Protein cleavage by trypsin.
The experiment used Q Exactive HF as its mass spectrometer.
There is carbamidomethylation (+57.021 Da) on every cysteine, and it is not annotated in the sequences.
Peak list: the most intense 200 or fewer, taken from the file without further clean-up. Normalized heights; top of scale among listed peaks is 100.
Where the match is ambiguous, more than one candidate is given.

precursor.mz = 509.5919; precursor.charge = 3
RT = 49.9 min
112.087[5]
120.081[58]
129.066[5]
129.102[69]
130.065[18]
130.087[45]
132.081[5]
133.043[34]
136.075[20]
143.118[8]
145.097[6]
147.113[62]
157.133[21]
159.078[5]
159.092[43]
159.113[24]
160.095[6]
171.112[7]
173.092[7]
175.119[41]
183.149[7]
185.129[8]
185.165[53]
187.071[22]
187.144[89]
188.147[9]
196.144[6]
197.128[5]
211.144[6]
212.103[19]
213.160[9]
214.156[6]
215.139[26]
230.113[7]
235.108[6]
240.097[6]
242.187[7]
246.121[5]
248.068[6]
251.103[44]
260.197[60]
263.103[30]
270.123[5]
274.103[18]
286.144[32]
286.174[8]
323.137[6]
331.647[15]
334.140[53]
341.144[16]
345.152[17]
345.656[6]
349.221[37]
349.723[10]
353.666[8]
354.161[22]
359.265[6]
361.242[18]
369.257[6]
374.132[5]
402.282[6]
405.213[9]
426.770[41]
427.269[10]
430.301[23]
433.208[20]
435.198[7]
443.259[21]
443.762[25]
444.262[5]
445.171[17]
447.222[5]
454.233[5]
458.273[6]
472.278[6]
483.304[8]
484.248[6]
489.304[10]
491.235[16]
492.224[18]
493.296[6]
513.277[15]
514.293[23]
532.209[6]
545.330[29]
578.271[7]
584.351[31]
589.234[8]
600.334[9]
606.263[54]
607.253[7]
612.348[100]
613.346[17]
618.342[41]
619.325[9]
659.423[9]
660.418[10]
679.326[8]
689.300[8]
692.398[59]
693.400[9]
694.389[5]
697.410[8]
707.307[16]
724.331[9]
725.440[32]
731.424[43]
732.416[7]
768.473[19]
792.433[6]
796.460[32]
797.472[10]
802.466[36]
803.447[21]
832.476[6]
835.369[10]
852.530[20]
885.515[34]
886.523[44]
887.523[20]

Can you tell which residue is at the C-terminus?
Lysine [K].

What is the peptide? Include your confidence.
DYRGNTQFDAVIK (confidence 0.99)

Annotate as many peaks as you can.
129.102: y1-H2O
147.113: y1
260.197: y2
692.398: y6
120.081: imm F
606.263: b5
334.140: internal FDA
130.087: y1-NH3
251.103: a2
545.330: y5
430.301: y4
354.161: b6++
136.075: imm Y
433.208: internal FDAV
492.224: b4
345.152: b6-H2O++
707.307: b6
491.235: internal YRGN
835.369: b7
693.400: y6 13C
689.300: b6-H2O
589.234: b5-NH3
435.198: b3
242.187: y2-H2O
578.271: a5
359.265: y3
345.656: b6-H2O++ 13C
112.087: imm R-NH3

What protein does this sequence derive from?
Uncharacterized protein (DPMN_031324, A0A9D4RH80), residues 1103 to 1115.

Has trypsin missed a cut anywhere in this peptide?
1 skipped, after R3.

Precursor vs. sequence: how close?
Calculated m/z: 509.5914; error: +0.9 ppm.